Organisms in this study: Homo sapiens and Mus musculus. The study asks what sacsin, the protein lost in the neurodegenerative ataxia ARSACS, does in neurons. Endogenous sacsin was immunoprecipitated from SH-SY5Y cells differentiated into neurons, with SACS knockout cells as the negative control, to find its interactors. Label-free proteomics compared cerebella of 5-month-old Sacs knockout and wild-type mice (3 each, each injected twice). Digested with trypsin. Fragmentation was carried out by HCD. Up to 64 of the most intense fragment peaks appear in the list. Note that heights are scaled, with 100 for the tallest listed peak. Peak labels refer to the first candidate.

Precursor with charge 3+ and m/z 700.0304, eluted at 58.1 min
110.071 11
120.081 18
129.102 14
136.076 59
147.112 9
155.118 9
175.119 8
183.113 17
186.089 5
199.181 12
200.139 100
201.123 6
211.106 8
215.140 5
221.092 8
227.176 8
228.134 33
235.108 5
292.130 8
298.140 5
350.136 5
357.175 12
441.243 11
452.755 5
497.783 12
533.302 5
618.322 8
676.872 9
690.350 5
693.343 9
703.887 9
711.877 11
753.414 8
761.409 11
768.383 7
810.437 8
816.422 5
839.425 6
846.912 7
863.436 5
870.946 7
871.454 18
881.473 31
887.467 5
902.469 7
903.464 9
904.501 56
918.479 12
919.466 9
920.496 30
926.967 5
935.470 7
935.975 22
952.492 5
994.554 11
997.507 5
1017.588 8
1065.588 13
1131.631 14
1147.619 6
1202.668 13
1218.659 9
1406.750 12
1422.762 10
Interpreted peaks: nothing assigned
Top hit: no confident match